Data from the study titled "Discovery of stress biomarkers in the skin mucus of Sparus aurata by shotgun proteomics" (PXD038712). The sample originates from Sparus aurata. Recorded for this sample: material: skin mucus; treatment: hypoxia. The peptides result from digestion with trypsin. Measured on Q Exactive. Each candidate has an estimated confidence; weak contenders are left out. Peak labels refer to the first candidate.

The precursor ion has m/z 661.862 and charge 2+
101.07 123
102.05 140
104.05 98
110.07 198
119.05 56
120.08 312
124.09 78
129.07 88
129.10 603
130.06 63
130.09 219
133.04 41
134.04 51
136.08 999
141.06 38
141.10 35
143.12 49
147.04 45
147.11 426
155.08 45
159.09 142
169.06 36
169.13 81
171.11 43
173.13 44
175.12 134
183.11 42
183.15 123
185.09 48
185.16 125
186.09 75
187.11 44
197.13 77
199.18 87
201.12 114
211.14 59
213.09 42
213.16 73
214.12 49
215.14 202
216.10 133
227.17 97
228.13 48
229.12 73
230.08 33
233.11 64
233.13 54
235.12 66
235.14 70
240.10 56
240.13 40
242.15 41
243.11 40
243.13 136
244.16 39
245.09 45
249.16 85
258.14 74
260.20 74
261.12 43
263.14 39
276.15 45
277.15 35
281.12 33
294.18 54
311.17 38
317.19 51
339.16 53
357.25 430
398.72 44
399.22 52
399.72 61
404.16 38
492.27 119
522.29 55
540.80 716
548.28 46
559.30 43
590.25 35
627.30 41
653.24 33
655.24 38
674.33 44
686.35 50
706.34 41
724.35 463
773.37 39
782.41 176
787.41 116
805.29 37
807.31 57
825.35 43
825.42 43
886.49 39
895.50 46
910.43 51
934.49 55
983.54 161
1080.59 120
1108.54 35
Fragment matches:
147.11: y(1)
260.20: y(2)
357.25: y(3)
559.30: y(5)
674.33: y(6)
787.41: y(7)
886.49: y(8)
983.54: y(9)
492.27: y(9)(2+)
1080.59: y(10)
540.80: y(10)(2+)
243.13: b(2)
129.10: y(1)-18
130.09: y(1)-17
215.14: a(2)
294.18: int. PPV
522.29: int. PPVLD
627.30: int. PVLDSD
102.05: imm(E)
Suggested sequence: LEPPVLDSDPLK
Reliability: 0.99
Not ruled out: n/a
Molecular formula: C60H99N13O20
Calculated monoisotopic mass: 1321.7129 Da
From protein: Calpastatin (cast, A0A671UB59)
Protein positions: 984-995
Species: Sparus aurata
Order not shown by the fragments: L1-E2, S8-D9